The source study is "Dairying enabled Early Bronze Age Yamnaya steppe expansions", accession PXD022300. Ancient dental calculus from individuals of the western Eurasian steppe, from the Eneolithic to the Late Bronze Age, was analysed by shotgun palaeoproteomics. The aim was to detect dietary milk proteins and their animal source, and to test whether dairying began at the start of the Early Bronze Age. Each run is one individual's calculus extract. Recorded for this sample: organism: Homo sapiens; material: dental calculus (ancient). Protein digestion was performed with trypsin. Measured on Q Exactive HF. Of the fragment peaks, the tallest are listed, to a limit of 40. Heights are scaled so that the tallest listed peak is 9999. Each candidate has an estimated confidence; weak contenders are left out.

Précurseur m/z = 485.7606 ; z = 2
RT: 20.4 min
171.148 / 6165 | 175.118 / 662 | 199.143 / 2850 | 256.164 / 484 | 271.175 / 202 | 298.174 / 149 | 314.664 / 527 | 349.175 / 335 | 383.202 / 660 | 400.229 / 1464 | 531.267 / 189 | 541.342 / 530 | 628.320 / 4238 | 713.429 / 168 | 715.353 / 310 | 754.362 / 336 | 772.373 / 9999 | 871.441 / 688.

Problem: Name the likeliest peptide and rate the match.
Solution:
  VVGSPMPQR (very high, 99%)

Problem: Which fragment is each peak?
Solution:
m/z 171.148: a2
m/z 175.118: y1
m/z 199.143: b2
m/z 256.164: b3
m/z 314.664: y5²⁺
m/z 349.175: y6-H2O²⁺
m/z 383.202: y3-NH3
m/z 400.229: y3
m/z 531.267: y4
m/z 628.320: y5
m/z 715.353: y6
m/z 754.362: y7-H2O
m/z 772.373: y7
m/z 871.441: y8

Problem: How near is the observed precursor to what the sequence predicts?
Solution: The expected m/z is 485.7606, making the error +0.1 ppm.

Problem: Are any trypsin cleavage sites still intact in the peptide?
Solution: No site was missed.

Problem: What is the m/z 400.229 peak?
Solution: m/z 400.229 is assigned as y3, that is, the last 3 residues (PQR), charge 1+.